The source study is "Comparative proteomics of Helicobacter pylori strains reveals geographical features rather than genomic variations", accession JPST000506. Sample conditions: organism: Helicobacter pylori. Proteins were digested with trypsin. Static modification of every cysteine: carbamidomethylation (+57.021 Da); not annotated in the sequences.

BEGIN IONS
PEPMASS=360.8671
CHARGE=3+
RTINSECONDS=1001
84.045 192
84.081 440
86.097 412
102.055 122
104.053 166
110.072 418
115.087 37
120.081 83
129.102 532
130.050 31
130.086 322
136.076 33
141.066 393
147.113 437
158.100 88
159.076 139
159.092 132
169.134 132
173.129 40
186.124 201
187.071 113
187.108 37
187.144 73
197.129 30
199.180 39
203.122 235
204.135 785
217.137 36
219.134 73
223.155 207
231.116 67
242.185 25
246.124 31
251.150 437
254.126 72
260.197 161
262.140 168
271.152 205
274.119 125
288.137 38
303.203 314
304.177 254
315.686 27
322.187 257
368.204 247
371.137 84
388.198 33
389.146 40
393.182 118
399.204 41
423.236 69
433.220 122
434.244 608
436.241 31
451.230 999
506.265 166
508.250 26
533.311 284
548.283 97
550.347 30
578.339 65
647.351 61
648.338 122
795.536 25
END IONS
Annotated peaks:
- 147.113: y1
- 204.135: y2
- 303.203: y3
- 434.244: y4
- 533.311: y5
- 315.686: y6²⁺
- 251.150: b2
- 322.187: b3
- 451.230: b4
- 548.283: b5
- 647.351: b6
- 129.102: y1-H2O
- 130.086: y1-NH3
- 186.124: y2-H2O
- 187.108: y2-NH3
- 304.177: b3-H2O
- 433.220: b4-H2O
- 223.155: a2
- 423.236: a4
- 169.134: internal-PV-CO
- 197.129: internal-PV
- 203.122: internal-VM-CO
- 231.116: internal-VM
- 288.137: internal-MVG
- 84.045: E-H2O immonium
- 84.081: K-NH3 immonium
- 86.097: L/I immonium
- 102.055: E immonium
- 104.053: M immonium
- 110.072: H immonium
Possible sequences: {"HLAEPVMVGK": 0.99}
Precursor error: -0.3 ppm; Cleavages seen: 8 of 9; Species: Helicobacter pylori; Observed mass: 1079.579 Da; Residues whose order the peaks leave open: H1-L2